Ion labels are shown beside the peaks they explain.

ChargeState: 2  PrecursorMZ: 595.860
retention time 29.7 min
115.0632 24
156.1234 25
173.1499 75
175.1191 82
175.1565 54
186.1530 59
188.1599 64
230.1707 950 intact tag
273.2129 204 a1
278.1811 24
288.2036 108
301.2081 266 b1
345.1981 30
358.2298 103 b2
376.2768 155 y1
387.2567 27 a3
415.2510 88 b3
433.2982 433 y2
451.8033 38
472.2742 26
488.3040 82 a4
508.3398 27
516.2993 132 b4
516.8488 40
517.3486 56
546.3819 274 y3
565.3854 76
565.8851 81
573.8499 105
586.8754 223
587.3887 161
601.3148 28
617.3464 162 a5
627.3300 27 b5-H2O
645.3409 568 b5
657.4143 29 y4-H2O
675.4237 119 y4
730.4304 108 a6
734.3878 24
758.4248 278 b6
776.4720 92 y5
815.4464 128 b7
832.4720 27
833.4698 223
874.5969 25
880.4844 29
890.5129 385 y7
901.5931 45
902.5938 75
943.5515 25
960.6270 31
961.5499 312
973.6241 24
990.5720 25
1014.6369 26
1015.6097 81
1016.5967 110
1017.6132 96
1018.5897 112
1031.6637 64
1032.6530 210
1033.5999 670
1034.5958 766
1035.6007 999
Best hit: (+229.16)-AGGTEIGK(+229.16) - 99%
Elemental formula: C46[13C]8H93N11[15N]2O16 | Bond coverage: 7 of 7 | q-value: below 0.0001 | Protein match: Zinc finger Ran-binding domain-containing protein 2 (ZRANB2, O95218) | Location: 47-54 | Species: Homo sapiens | Residues whose order the peaks leave open: none

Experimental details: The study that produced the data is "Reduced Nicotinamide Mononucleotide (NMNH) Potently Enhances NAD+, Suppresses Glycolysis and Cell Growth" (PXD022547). Organism(s): Homo sapiens. Conditions of this sample: material: cultured cells. The proteins underwent trypsin digestion. Measured on Orbitrap Fusion Lumos (HCD).